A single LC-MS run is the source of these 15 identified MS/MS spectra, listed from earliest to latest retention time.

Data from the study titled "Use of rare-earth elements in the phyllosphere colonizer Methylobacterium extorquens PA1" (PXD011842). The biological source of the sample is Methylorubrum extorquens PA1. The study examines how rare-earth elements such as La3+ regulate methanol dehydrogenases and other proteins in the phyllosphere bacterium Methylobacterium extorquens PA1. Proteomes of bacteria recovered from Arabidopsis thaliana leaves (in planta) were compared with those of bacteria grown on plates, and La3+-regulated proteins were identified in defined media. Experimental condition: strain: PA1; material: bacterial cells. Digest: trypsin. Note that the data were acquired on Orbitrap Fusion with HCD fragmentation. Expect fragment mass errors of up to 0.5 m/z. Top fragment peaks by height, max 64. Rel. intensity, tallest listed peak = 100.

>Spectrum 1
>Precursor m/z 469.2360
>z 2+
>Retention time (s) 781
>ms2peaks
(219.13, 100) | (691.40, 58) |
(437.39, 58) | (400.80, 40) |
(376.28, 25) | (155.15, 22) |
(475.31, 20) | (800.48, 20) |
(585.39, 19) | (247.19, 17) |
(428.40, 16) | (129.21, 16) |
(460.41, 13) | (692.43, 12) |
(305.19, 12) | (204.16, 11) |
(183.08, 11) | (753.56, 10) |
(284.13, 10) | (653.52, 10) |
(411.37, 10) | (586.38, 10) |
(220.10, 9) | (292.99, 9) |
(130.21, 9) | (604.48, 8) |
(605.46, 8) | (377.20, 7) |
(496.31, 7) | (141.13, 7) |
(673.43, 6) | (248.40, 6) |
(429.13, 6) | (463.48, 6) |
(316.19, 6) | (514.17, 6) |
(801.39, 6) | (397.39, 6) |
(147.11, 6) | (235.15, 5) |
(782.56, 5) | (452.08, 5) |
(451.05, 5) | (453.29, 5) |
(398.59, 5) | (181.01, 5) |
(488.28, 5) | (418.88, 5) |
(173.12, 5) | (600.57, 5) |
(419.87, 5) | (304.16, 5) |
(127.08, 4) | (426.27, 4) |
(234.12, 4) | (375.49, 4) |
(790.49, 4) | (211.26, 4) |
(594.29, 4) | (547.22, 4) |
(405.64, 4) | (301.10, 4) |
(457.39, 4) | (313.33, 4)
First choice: M[+15.9949]VSEVATGK
Confidence: 0.99
Could also be: none
Chemical formula: C38H68N10O15S; Calculated monoisotopic mass: 936.4586 Da; Matched intensity: 42%; Neutral mass: 936.457 Da
What each peak is:
129.21: y1-H2O
147.11: y1
204.16: y2
219.13: a2
247.19: b2
305.19: y3
316.19: b3-H2O
376.28: y4
377.20: y4 iso1
457.39: y5-H2O
460.41: parent-H2O^2
475.31: y5
673.43: y7-H2O
691.40: y7
692.43: y7 iso1
790.49: y8

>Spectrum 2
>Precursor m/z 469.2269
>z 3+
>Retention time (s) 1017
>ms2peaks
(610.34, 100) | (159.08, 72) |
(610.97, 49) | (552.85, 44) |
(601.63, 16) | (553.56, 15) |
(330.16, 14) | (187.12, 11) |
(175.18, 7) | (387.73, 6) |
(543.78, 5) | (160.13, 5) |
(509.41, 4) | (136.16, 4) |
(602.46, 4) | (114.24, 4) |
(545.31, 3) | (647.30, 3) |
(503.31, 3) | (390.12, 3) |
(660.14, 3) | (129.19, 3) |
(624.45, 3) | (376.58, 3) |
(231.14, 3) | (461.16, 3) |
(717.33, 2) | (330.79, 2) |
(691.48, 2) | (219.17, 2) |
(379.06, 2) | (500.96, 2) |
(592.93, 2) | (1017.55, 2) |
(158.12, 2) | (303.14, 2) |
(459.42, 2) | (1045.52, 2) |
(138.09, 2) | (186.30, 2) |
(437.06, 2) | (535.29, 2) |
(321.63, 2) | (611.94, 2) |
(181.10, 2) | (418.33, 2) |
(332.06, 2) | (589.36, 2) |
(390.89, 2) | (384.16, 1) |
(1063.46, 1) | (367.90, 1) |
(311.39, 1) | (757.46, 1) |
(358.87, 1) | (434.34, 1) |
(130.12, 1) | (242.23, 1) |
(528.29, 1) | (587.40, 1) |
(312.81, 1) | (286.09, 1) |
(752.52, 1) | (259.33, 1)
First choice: SVDSNEDRLSGAR
Confidence: 0.99
Could also be: none
Chemical formula: C54H92N20O24; Calculated monoisotopic mass: 1404.6593 Da; Matched intensity: 61%; Taxon: Methylorubrum extorquens; Neutral mass: 1404.659 Da
What each peak is:
159.08: a2
175.18: y1
187.12: b2
330.16: y6^2
387.73: y7^2
390.12: y4
552.85: y10^2
601.63: y11-H2O^2
610.34: y11^2
660.14: y12^2

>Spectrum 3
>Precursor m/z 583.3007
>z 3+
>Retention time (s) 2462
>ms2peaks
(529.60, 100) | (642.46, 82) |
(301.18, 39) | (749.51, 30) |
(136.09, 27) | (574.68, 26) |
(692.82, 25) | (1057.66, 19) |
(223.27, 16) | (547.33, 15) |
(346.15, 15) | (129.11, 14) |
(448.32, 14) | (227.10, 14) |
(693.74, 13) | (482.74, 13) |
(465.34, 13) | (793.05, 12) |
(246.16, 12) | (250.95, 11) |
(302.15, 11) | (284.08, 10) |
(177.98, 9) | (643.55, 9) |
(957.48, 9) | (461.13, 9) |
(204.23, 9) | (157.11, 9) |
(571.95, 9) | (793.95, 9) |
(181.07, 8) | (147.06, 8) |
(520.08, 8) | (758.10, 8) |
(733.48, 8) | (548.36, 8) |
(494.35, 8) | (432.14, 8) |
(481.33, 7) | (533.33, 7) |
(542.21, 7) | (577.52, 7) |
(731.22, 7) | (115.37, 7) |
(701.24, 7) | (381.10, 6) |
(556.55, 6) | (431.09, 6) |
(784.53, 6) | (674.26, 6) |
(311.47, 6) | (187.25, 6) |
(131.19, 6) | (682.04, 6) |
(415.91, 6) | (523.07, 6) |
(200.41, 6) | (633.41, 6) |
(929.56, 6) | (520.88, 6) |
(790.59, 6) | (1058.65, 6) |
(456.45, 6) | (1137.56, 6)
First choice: YSLTPEPGGDRTVEVK
Confidence: 0.99
Could also be: none
Chemical formula: C76H122N20O27; Calculated monoisotopic mass: 1746.8788 Da; Matched intensity: 47%; Taxon: Methylorubrum extorquens; Neutral mass: 1746.880 Da
What each peak is:
129.11: y1-H2O
136.09: Y immonium
147.06: y1
223.27: a2
246.16: y2
250.95: b2
346.15: b3-H2O or b6^2
465.34: b4
529.60: y10^2
577.52: parent-H2O^3
633.41: y12-H2O^2
642.46: y12^2
692.82: y13^2
749.51: y14^2
1057.66: y10
1058.65: y10 iso1

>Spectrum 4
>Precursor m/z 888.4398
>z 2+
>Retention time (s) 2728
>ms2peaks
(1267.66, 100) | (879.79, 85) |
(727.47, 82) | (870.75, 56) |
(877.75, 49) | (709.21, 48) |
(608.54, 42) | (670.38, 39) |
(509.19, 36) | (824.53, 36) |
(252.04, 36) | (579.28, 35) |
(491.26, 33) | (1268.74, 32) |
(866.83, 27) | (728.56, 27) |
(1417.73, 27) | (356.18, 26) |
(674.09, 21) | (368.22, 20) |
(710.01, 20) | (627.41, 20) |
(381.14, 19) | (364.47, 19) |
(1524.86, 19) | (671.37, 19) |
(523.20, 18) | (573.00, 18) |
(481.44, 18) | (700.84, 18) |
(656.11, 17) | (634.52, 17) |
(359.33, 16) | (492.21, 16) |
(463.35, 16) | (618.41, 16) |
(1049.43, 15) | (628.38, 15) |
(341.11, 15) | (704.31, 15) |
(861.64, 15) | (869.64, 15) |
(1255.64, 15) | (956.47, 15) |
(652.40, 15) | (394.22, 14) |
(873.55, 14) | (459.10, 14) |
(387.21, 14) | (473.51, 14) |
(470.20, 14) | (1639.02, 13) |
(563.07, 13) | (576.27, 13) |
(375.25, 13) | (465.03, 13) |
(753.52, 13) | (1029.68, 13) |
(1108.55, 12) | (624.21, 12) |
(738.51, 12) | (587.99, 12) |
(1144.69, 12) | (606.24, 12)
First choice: HNGTVPDVNDPVNLER
Confidence: 0.90
Could also be: none
Chemical formula: C74H118N24O27; Calculated monoisotopic mass: 1774.8598 Da; Matched intensity: 35%; Neutral mass: 1774.865 Da
What each peak is:
252.04: b2
491.26: b5-H2O
509.19: b5
606.24: b6
634.52: y11^2
704.31: b7-NH3
727.47: y6
728.56: y6 iso1
879.79: parent-H2O^2
956.47: y8
1049.43: b10
1267.66: y11
1268.74: y11 iso1
1524.86: y14
1639.02: y15

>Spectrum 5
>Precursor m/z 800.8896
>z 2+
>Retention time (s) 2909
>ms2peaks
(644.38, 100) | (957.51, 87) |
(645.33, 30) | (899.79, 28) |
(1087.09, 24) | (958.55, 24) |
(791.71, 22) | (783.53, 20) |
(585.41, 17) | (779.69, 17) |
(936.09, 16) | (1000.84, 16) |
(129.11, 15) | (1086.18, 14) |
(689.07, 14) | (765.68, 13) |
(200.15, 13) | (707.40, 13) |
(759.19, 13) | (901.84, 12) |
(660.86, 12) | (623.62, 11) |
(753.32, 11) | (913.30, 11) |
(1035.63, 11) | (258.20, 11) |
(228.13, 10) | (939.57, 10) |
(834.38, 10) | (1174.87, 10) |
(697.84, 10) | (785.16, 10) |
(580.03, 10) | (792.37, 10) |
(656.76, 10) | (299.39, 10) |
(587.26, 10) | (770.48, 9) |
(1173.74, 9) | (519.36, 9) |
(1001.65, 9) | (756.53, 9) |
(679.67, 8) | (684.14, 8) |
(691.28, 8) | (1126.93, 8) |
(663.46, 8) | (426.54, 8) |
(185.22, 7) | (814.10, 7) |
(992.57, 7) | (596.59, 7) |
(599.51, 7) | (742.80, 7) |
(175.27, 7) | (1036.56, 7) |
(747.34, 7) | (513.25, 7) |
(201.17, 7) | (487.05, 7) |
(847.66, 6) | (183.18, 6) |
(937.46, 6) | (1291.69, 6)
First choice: EALRDVTGDPWEGR
Confidence: 0.99
Could also be: none
Chemical formula: C68H105N21O24; Calculated monoisotopic mass: 1599.7641 Da; Matched intensity: 33%; Taxon: Methylorubrum extorquens; Neutral mass: 1599.765 Da
What each peak is:
175.27: y1
183.18: b2-H2O
585.41: b5
644.38: y5
645.33: y5 iso1
759.19: y6
939.57: b9-H2O
957.51: b9
958.55: b9 iso1

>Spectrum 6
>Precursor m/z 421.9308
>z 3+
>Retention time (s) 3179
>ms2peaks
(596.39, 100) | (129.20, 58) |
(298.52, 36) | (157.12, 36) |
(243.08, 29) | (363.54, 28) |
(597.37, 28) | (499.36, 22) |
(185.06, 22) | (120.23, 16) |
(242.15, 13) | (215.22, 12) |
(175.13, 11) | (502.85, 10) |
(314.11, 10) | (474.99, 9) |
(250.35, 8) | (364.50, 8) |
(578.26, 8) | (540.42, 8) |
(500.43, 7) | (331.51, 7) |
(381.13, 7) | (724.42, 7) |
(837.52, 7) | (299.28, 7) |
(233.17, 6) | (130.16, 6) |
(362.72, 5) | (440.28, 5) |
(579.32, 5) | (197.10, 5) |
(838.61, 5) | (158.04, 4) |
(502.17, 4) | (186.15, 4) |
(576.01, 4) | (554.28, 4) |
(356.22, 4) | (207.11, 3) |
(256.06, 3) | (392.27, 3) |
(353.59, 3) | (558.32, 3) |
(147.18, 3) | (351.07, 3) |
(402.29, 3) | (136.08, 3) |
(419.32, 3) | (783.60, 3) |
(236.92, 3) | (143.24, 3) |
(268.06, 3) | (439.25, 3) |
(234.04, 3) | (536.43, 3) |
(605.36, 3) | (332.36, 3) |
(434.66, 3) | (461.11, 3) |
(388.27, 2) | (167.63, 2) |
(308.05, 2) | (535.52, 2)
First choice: LALELKPPGVAR
Confidence: 0.99
Could also be: none
Chemical formula: C58H102N16O15; Calculated monoisotopic mass: 1262.7711 Da; Matched intensity: 51%; Taxon: Methylorubrum extorquens; Neutral mass: 1262.771 Da
What each peak is:
157.12: a2 or y1-H2O
175.13: y1
185.06: b2
242.15: y7^3
250.35: y5^2
298.52: y6^2
362.72: y7^2
402.29: y4
419.32: y8^2
474.99: y9-H2O^2
499.36: y5
500.43: y5 iso1
576.01: y11^2
596.39: y6
597.37: y6 iso1
724.42: y7
837.52: y8
838.61: y8 iso1

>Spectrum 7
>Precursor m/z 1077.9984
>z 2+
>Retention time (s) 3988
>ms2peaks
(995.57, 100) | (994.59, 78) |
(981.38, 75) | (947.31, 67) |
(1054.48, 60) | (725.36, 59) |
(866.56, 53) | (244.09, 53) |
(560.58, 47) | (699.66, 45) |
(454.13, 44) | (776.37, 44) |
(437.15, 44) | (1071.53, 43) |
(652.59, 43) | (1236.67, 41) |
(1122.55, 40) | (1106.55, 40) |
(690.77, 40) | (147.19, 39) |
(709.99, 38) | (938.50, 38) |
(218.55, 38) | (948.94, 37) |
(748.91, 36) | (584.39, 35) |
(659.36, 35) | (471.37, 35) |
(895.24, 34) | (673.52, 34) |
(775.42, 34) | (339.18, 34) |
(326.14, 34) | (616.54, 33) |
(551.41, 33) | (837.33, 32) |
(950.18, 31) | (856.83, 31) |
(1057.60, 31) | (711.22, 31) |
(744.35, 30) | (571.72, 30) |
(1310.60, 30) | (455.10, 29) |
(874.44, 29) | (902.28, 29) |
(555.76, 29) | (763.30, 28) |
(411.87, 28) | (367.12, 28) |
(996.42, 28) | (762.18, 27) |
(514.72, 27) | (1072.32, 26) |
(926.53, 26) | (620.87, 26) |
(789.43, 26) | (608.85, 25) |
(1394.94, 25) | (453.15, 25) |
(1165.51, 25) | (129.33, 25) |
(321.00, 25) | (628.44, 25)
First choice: NEASSLC[+57.0215]SALQGAGGQC[+57.0215]FVAK
Confidence: 0.90
Could also be: none
Chemical formula: C88H143N27O32S2; Calculated monoisotopic mass: 2153.9834 Da; Matched intensity: 17%; Neutral mass: 2153.982 Da
What each peak is:
129.33: y1-H2O
147.19: y1
244.09: b2
584.39: b6-H2O
744.35: b7-H2O
762.18: b7
866.56: y8
902.28: b9-H2O
994.59: y10
1122.55: y11

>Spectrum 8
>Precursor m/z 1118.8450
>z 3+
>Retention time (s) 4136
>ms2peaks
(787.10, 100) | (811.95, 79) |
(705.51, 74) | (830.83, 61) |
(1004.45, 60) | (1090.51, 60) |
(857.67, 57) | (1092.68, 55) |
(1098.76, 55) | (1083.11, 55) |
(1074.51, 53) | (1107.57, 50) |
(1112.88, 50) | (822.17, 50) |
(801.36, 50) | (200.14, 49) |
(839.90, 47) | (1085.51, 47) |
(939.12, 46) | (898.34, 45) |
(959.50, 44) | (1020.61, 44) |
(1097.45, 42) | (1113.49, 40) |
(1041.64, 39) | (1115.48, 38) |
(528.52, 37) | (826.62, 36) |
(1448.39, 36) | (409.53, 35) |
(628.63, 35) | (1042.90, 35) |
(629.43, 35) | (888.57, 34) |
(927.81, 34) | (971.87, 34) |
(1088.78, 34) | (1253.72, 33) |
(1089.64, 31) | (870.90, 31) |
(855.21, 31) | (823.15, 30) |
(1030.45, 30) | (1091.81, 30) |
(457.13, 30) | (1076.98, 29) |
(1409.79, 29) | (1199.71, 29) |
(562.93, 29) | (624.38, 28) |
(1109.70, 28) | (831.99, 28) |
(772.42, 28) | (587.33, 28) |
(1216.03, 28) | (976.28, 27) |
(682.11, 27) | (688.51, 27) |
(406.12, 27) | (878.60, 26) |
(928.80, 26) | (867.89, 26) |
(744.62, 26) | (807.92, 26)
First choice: NADC[+57.0215]PQYTDHC[+57.0215]FTGDYPTGLTDLAIAGPKR
Confidence: 0.90
Could also be: none
Chemical formula: C144H216N40O49S2; Calculated monoisotopic mass: 3353.5081 Da; Matched intensity: 16%; Taxon: Methylorubrum extorquens; Neutral mass: 3353.513 Da
What each peak is:
457.13: y4
528.52: y5
624.38: y6-NH3
682.11: b11^2
787.10: y15^2
1041.64: y10
1076.98: y20^2
1112.88: parent-H2O^3
1253.72: y23^2
1409.79: y14

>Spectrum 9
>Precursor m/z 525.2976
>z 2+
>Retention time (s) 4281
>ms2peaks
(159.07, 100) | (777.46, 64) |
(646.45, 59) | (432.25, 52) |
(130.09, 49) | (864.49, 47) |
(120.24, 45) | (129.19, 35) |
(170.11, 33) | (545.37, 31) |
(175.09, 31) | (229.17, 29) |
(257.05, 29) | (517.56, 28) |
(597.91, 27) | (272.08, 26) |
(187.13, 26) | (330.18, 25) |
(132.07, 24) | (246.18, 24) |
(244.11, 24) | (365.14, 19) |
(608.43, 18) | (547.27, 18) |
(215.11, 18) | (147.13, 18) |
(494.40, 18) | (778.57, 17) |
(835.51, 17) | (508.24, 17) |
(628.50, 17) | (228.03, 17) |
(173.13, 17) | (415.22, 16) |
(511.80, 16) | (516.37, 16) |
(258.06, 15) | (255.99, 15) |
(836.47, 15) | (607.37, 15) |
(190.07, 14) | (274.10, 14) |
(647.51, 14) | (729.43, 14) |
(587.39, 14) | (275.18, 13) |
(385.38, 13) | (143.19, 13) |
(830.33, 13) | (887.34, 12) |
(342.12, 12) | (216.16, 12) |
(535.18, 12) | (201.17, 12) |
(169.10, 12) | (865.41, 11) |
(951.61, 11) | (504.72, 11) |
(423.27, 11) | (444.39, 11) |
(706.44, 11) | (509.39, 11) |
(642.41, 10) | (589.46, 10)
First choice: VDDIIAYLK
Confidence: 0.90
Could also be: none
Chemical formula: C49H80N10O15; Calculated monoisotopic mass: 1048.5805 Da; Matched intensity: 14%; Neutral mass: 1048.581 Da
What each peak is:
129.19: y1-H2O
147.13: y1
187.13: a2
215.11: b2
330.18: b3
423.27: y3
494.40: y4
516.37: parent-H2O^2
607.37: y5
835.51: y7

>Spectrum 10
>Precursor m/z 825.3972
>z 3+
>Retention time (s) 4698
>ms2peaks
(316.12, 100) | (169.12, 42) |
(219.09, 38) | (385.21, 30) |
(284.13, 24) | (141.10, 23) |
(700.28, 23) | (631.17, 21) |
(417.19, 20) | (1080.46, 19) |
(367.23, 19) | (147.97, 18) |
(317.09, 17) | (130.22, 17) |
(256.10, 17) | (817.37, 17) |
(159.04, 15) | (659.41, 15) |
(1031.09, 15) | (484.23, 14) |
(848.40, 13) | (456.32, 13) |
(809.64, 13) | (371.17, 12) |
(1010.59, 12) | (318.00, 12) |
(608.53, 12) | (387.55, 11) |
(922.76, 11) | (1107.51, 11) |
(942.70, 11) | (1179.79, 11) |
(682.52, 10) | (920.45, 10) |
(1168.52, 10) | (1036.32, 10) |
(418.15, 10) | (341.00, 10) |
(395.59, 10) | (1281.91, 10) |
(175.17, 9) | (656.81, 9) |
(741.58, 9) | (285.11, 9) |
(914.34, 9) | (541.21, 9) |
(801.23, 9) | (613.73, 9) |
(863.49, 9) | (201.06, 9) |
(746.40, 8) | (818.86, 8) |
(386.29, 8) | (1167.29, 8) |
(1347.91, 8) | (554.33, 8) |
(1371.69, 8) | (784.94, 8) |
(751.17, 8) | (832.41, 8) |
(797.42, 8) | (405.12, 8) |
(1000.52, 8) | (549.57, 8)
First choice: GSQLSWGQRPAATGDYVPWTPAE
Confidence: 0.90
Could also be: none
Chemical formula: C111H160N30O35; Calculated monoisotopic mass: 2473.1662 Da; Matched intensity: 32%; Neutral mass: 2473.170 Da
What each peak is:
147.97: y1
159.04: W immonium
201.06: y2-H2O
219.09: y2
256.10: b3-NH3
316.12: y3
417.19: y4
549.57: b10^2
659.41: b6
700.28: y6
1000.52: b9
1080.46: b20^2 or b10-NH3
1168.52: b11

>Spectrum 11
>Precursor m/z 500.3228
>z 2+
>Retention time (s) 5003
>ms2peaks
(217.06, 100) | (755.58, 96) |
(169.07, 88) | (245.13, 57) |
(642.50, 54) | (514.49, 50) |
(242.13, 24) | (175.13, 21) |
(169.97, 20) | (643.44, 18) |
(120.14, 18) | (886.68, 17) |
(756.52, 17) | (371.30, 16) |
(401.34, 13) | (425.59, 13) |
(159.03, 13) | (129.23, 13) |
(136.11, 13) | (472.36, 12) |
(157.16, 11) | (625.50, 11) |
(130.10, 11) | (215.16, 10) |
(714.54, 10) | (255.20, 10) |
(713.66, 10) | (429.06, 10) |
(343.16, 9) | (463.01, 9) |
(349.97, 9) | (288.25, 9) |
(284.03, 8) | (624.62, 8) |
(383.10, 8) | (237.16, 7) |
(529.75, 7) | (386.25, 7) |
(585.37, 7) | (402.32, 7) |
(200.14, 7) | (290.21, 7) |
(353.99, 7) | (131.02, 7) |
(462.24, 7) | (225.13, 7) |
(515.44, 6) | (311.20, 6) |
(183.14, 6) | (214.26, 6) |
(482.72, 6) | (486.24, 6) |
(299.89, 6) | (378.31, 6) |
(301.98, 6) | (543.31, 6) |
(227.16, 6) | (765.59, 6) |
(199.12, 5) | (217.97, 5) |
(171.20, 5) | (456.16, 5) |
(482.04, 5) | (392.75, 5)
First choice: LMLQLLLR
Confidence: 0.99
Could also be: none
Chemical formula: C46H86N12O10S; Calculated monoisotopic mass: 998.6311 Da; Matched intensity: 50%; Neutral mass: 998.631 Da
What each peak is:
157.16: y1-H2O
175.13: y1
217.06: a2
227.16: b2-H2O
245.13: b2
288.25: y2
378.31: y6^2
401.34: y3
486.24: b4
514.49: y4
515.44: y4 iso1
625.50: y5-NH3
642.50: y5
643.44: y5 iso1
755.58: y6
756.52: y6 iso1
886.68: y7

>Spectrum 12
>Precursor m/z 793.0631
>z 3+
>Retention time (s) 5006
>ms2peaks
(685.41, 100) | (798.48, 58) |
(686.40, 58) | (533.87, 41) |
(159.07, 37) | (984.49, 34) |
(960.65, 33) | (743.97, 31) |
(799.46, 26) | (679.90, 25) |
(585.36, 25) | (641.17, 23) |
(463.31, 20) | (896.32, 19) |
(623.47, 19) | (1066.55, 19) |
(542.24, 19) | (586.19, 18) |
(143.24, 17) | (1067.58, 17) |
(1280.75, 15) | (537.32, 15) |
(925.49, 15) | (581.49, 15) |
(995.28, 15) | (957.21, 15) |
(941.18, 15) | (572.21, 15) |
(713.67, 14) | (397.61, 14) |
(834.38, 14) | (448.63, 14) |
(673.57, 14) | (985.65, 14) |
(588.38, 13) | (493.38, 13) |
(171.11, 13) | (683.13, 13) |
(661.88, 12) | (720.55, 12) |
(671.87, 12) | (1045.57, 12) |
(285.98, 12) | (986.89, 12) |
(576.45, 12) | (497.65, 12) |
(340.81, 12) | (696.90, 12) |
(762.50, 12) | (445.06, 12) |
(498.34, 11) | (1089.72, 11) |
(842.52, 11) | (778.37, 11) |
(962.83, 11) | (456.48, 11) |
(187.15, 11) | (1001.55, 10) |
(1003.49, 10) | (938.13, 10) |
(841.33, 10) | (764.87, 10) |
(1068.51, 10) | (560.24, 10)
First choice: HAAEQEDDVAVDLWIPSLSGPK
Confidence: 0.90
Could also be: none
Chemical formula: C105H161N27O36; Calculated monoisotopic mass: 2376.1598 Da; Matched intensity: 42%; Taxon: Methylorubrum extorquens; Neutral mass: 2376.167 Da
What each peak is:
159.07: W immonium
448.63: b8^2
498.34: b9^2
533.87: b10^2
537.32: b5
588.38: y6
641.17: b12^2
685.41: y7
686.40: y7 iso1
798.48: y8
799.46: y8 iso1
896.32: b8
984.49: y9
985.65: y9 iso1
1066.55: b10
1280.75: b12

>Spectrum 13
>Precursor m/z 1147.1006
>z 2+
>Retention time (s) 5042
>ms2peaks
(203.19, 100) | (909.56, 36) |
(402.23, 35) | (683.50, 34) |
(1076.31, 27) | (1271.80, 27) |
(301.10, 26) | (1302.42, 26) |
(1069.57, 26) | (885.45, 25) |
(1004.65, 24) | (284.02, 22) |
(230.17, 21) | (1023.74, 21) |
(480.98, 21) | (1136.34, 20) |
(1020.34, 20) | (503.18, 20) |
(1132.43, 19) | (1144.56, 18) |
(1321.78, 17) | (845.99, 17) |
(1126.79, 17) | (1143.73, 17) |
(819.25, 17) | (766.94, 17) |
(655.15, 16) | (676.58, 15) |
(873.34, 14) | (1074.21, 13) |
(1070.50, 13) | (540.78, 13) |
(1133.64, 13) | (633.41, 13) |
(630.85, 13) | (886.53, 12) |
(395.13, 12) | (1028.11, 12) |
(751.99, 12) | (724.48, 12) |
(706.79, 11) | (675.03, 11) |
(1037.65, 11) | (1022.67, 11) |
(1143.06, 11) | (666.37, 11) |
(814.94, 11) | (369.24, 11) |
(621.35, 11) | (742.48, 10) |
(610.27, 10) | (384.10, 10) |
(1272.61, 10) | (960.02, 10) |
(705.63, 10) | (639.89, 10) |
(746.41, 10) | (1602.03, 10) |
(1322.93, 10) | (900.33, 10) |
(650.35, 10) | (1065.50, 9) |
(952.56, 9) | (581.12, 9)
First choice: EKAPAILADLPTTSPLATQGDPS
Confidence: 0.90
Could also be: none
Chemical formula: C100H165N25O36; Calculated monoisotopic mass: 2292.1849 Da; Matched intensity: 32%; Neutral mass: 2292.187 Da
What each peak is:
203.19: y2
230.17: a2
301.10: y3-NH3 or a3
503.18: y5
610.27: b6
885.45: y9
886.53: y9 iso1
909.56: b9
1004.65: b10-H2O
1022.67: b10
1271.80: y13
1272.61: y13 iso1
1321.78: b13
1322.93: b13 iso1

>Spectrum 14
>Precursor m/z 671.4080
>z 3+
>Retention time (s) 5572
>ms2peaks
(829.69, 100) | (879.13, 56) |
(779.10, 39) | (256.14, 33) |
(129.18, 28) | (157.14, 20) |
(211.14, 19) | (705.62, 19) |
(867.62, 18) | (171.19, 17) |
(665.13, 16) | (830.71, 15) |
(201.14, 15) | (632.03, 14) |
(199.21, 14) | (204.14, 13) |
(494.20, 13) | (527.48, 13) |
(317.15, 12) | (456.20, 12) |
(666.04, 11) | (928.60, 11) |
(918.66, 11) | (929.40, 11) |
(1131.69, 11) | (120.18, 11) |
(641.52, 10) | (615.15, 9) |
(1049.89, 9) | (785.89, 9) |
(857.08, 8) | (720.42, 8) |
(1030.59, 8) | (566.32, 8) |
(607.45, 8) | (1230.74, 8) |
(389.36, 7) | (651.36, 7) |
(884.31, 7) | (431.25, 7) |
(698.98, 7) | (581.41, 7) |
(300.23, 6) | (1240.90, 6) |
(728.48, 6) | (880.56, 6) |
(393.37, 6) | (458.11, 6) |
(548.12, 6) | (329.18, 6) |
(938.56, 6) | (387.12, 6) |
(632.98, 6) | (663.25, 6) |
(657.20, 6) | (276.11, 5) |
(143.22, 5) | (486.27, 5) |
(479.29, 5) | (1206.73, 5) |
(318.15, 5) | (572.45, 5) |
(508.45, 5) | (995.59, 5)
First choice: GVVVTFFGRPVLVNPLLGK
Confidence: 0.99
Could also be: none
Chemical formula: C97H158N24O22; Calculated monoisotopic mass: 2011.1983 Da; Matched intensity: 50%; Neutral mass: 2011.202 Da
What each peak is:
120.18: F immonium
129.18: a2 or y1-H2O
157.14: b2
204.14: y2
256.14: b3
300.23: y3-NH3
317.15: y3
456.20: b5
527.48: y5
632.03: y12^2
641.52: y6
705.62: y13^2
779.10: y14^2
829.69: y15^2
879.13: y16^2
928.60: y17^2
1049.89: y10

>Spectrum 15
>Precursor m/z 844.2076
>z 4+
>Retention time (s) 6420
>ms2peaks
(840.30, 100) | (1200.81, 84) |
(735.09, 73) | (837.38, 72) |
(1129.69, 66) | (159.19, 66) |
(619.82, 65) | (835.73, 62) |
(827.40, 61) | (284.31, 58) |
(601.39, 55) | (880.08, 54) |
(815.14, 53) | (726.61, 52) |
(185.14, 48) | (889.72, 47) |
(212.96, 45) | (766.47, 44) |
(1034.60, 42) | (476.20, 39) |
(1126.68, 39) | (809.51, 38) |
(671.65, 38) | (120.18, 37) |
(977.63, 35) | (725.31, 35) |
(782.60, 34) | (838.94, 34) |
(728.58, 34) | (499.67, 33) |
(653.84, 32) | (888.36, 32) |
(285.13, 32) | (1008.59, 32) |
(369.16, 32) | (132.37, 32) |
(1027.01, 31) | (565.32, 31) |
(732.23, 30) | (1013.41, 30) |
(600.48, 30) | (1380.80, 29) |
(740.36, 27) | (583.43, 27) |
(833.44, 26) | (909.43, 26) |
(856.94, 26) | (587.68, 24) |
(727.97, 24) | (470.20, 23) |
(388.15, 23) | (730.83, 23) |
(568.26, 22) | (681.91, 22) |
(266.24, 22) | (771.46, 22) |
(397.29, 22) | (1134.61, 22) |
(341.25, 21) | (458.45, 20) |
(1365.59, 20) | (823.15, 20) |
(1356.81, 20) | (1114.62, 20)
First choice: LVAATIEASHDEAGIIWPDAIAPFDVALINLK
Confidence: 0.90
Could also be: none
Chemical formula: C156H245N37O46; Calculated monoisotopic mass: 3372.7969 Da; Matched intensity: 24%; Taxon: Methylorubrum extorquens; Neutral mass: 3372.801 Da
What each peak is:
120.18: F immonium
159.19: W immonium
185.14: a2
266.24: b3-H2O
284.31: b3
583.43: y5-NH3
600.48: y5
671.65: y6
740.36: b15^2
889.72: b17^2
1129.69: y10
1200.81: y11
1365.59: b14